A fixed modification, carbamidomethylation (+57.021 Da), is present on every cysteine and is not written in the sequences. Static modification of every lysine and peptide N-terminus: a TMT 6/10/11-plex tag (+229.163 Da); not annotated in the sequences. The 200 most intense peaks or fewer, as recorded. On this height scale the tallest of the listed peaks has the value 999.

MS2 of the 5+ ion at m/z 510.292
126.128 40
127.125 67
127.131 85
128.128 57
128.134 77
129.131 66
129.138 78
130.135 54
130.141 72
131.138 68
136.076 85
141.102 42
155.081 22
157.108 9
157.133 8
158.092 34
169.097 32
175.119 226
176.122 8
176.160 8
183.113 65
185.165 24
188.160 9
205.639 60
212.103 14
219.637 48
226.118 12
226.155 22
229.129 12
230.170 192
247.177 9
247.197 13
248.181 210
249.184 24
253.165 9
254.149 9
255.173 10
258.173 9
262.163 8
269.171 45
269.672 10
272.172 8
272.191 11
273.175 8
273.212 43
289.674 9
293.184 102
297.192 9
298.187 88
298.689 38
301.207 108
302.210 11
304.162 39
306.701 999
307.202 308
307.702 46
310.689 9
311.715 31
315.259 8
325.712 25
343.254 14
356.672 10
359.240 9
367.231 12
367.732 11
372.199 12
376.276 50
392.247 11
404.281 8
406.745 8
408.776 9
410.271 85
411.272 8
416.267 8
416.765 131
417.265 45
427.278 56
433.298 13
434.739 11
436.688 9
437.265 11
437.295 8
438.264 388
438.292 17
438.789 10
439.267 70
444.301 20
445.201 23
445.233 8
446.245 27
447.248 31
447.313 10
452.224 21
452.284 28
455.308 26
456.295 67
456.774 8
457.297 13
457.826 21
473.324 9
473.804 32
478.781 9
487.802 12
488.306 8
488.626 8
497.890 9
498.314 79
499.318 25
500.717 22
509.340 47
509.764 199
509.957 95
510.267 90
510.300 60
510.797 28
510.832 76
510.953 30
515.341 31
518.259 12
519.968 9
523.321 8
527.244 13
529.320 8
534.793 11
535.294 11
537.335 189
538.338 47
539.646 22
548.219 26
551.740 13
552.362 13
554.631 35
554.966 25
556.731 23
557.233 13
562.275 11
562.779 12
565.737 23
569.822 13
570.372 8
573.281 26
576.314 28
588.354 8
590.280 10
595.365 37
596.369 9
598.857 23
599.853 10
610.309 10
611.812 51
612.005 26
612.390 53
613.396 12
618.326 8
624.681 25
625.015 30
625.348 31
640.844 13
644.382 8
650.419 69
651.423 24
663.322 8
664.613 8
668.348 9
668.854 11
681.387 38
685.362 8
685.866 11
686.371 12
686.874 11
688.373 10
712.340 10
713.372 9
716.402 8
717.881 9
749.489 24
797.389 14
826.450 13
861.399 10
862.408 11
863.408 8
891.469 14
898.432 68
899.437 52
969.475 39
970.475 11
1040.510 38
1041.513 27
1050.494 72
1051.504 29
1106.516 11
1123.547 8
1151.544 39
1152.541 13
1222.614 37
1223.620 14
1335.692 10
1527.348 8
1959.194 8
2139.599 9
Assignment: AHVIVM[Oxidation]AATNRPNSIDPALRR
Estimated confidence: high, 90%
Modifications: oxidation on M6; Elemental formula: C106[13C]4H188N35[15N]O31S; Monoisotopic mass: 2546.4066 Da; Share of listed intensity explained: 54%; Bonds covered: 11 of 20; Protein match: Transitional endoplasmic reticulum ATPase (VCP, P55072); Location: 339-359; Organism: Homo sapiens; Observed mass: 2546.424 Da
Identified fragments: y(1) 175.119; y(3) 444.301; y(4) 515.341; y(4)++ 258.173; y(5) 612.390; y(5)++ 306.701; y(10)++ 569.822; y(15)++ 826.450; b(1) 301.207; b(2) 438.264; b(2)++ 219.637; b(3) 537.335; b(3)++ 269.171; b(4) 650.419; b(4)++ 325.712; b(5) 749.489; y(1)-H2O 157.108; y(1)-NH3 158.092; y(3)-NH3 427.278; y(4)-NH3 498.314; y(5)-NH3 595.365; y(5)-NH3++ 298.187; a(1) 273.212; a(2) 410.271; internal PA-CO 141.102; internal PA 169.097; internal PN 212.103; internal TNR 372.199; internal PNSID 527.244; tag ion 230.170; reporter ion 126.128; reporter ion 127.125; reporter ion 127.131; reporter ion 128.128; reporter ion 128.134; reporter ion 129.131; reporter ion 129.138; reporter ion 130.135; reporter ion 130.141; reporter ion 131.138; y(1) M+1 176.122; b(3)++ M+1 269.672; y(5)-NH3++ M+1 298.689; b(1) M+1 302.210; y(5)++ M+1 307.202; y(5)++ M+2 307.702; a(2) M+1 411.272; b(2) M+1 439.267; y(4)-NH3 M+1 499.318; b(3) M+1 538.338; y(5)-NH3 M+1 596.369; y(5) M+1 613.396; b(4) M+1 651.423

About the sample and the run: Organism: Homo sapiens. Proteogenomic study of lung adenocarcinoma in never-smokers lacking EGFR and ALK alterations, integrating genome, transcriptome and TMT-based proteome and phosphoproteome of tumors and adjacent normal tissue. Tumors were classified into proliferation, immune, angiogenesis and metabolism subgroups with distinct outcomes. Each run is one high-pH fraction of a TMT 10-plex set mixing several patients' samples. Experimental condition: material: lung tissue; clinical group: never-smoker lung adenocarcinoma without EGFR or ALK alteration; extract: tryptic peptides, high-pH reversed-phase fraction, global proteome; fraction: 3. Proteins were digested with trypsin. Setup: Q Exactive, HCD.